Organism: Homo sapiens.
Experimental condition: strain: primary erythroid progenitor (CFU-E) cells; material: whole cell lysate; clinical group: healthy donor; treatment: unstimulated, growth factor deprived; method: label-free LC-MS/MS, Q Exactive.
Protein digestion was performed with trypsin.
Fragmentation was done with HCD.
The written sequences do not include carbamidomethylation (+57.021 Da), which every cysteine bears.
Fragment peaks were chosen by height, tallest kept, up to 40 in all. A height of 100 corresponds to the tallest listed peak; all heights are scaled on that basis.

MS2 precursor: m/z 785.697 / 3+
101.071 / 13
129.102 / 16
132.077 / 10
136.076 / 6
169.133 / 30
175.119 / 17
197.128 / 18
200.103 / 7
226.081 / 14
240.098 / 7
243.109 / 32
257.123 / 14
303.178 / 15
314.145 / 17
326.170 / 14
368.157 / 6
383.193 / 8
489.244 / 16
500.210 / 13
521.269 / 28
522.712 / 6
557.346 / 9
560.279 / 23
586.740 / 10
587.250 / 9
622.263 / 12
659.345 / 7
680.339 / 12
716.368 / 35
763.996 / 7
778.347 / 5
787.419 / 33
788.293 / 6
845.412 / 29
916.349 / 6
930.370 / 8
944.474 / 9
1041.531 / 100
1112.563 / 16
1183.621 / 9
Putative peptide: NQAN(deam)ACQQQQAAPVEGVAGEQR
Confidence: highly likely
Lower-ranked matches: -
Formula: C93H151N33O37S
Intensity explained: 75%
From protein: Spectrin alpha chain, erythrocytic 1 (SPTA1, P02549)
Protein's organism: Homo sapiens
Precursor neutral mass: 2354.069 Da
Residues whose order the peaks leave open: N1-Q2, N4-A5, C6-Q7, Q9-A11, G19-E20
Labelled peaks:
101.07 → Imm-Q
169.13 → int. PV-28
175.12 → y1
197.13 → int. PV
200.10 → int. QA
226.08 → b2-17
243.11 → b2
257.12 → int. QQ
303.18 → y2
314.15 → b3
326.17 → int. PVE
383.19 → int. PVEG
489.24 → y4
500.21 → b5
521.27 → y10^2
560.28 → y5
659.35 → y6
716.37 → y7
788.29 → b7
845.41 → y8
916.35 → b8
944.47 → y9
1041.53 → y10
1112.56 → y11